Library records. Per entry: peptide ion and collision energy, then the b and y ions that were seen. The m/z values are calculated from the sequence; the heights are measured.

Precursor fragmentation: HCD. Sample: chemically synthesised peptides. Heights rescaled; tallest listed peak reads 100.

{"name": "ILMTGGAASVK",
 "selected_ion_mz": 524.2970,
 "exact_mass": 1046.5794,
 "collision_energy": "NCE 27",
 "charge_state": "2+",
 "ions": {"147.113": [5, "y1"],"227.175": [46, "b2"],"333.213": [2, "y3"],"358.216": [3, "b3"],"404.250": [3, "y4"],"411.213": [7, "y9(2+)"],"459.264": [5, "b4"],"467.755": [2, "y10(2+)"],"532.309": [4, "y6"],"589.330": [24, "y7"],"690.378": [46, "y8"],"821.419": [100, "y9"],"901.481": [1, "b10"],"934.503": [15, "y10"]}}

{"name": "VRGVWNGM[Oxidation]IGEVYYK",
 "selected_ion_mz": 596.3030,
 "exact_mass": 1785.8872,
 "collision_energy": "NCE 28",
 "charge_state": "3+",
 "ions": {"147.113": [14, "y1"],"256.177": [2, "b2"],"299.677": [2, "b5(2+)"],"310.176": [19, "y2"],"356.698": [5, "b6(2+)"],"385.209": [18, "b7(2+)"],"412.267": [13, "b4"],"458.727": [15, "b8(2+)"],"473.239": [19, "y3"],"509.749": [6, "y8(2+)"],"515.269": [2, "b9(2+)"],"572.308": [12, "y4"],"598.346": [10, "b5"],"608.301": [2, "b11(2+)"],"701.350": [12, "y5"],"712.389": [18, "b6"],"758.372": [100, "y6"],"769.410": [39, "b7"],"820.898": [2, "b14(2+)"],"871.456": [47, "y7"],"916.446": [25, "b8"],"1018.491": [4, "y8"],"1075.513": [5, "y9"]}}

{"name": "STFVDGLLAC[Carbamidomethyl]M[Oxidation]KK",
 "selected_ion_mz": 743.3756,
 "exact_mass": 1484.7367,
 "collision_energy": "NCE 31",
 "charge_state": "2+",
 "ions": {"147.113": [20, "y1"],"189.087": [24, "b2"],"275.208": [11, "y2"],"336.155": [74, "b3"],"422.243": [9, "y3"],"435.224": [18, "b4"],"468.754": [14, "y8(2+)"],"526.267": [15, "y9(2+)"],"550.251": [9, "b5"],"575.802": [24, "y10(2+)"],"582.274": [35, "y4"],"607.272": [8, "b6"],"649.336": [48, "y11(2+)"],"653.311": [52, "y5"],"699.860": [5, "y12(2+)"],"720.356": [12, "b7"],"766.395": [62, "y6"],"879.479": [8, "y7"],"904.477": [5, "b9"],"936.501": [62, "y8"],"1051.527": [100, "y9"],"1150.596": [41, "y10"],"1297.664": [9, "y11"]}}

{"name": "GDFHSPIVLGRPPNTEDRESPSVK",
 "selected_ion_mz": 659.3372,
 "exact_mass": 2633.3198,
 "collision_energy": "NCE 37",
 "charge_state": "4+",
 "ions": {"147.113": [95, "y1"],"173.056": [7, "b2"],"246.181": [18, "y2"],"320.124": [2, "b3"],"321.138": [2, "b6(2+)"],"333.213": [4, "y3"],"401.725": [12, "y7(2+)"],"430.266": [11, "y4"],"457.183": [52, "b4"],"459.238": [19, "y8(2+)"],"485.907": [3, "y13(3+)"],"517.298": [7, "y5"],"544.215": [66, "b5"],"590.317": [5, "b11(2+)"],"594.643": [3, "y16(3+)"],"627.666": [5, "y17(3+)"],"631.305": [2, "y11(2+)"],"646.341": [5, "y6"],"665.360": [7, "y18(3+)"],"679.831": [7, "y12(2+)"],"697.711": [38, "y19(3+)"],"726.722": [22, "y20(3+)"],"728.357": [32, "y13(2+)"],"735.694": [7, "b20(3+)"],"754.352": [16, "b7"],"797.056": [9, "b22(3+)"],"802.442": [13, "y7"],"806.408": [2, "y14(2+)"],"821.431": [3, "y22(3+)"],"830.079": [3, "b23(3+)"],"834.919": [37, "y15(2+)"],"853.420": [7, "b8"],"859.436": [3, "b16(2+)"],"891.461": [69, "y16(2+)"],"917.469": [7, "y8"],"940.995": [100, "y17(2+)"],"966.504": [2, "b9"],"997.537": [30, "y18(2+)"],"1046.063": [23, "y19(2+)"],"1089.579": [5, "y20(2+)"],"1358.655": [2, "y12"],"1455.707": [8, "y13"]}}

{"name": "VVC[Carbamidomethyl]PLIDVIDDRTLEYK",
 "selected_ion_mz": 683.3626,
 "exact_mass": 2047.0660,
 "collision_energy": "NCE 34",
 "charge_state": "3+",
 "ions": {"147.113": [34, "y1"],"199.144": [60, "b2"],"310.176": [80, "y2"],"359.175": [35, "b3"],"405.229": [4, "y6(2+)"],"462.743": [27, "y7(2+)"],"552.303": [4, "y4"],"569.312": [2, "b5"],"576.798": [6, "y9(2+)"],"626.333": [23, "y10(2+)"],"653.350": [7, "y5"],"683.846": [47, "y11(2+)"],"740.388": [53, "y12(2+)"],"796.930": [34, "y13(2+)"],"797.423": [28, "b7"],"809.452": [21, "y6"],"845.457": [100, "y14(2+)"],"924.479": [40, "y7"],"925.472": [50, "y15(2+)"],"975.006": [3, "y16(2+)"],"1039.505": [32, "y8"],"1152.589": [47, "y9"],"1251.658": [31, "y10"],"1366.685": [60, "y11"],"1479.769": [30, "y12"],"1592.853": [5, "y13"],"1689.906": [2, "y14"]}}

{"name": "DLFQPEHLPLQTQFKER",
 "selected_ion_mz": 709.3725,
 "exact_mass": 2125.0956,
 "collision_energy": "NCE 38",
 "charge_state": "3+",
 "ions": {"175.119": [22, "y1"],"229.118": [37, "b2"],"304.162": [6, "y2"],"376.187": [8, "b3"],"432.257": [7, "y3"],"525.291": [2, "y8(2+)"],"573.817": [9, "y9(2+)"],"579.325": [14, "y4"],"630.359": [3, "y10(2+)"],"698.888": [3, "y11(2+)"],"707.383": [8, "y5"],"808.431": [19, "y6"],"811.936": [4, "y13(2+)"],"936.490": [13, "y7"],"980.484": [4, "b8"],"1049.574": [7, "y8"],"1146.627": [100, "y9"],"1259.711": [13, "y10"],"1396.770": [2, "y11"]}}

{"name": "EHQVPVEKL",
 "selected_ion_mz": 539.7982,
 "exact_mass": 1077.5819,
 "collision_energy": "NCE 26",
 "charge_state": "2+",
 "ions": {"132.102": [3, "y1"],"260.197": [31, "y2"],"267.109": [54, "b2"],"389.239": [11, "y3"],"395.167": [33, "b3"],"474.251": [13, "b8(2+)"],"475.277": [24, "y8(2+)"],"488.308": [3, "y4"],"494.236": [51, "b4"],"585.361": [100, "y5"],"591.289": [3, "b5"],"684.429": [28, "y6"],"690.357": [16, "b6"],"812.488": [46, "y7"],"819.400": [38, "b7"],"947.495": [3, "b8"]}}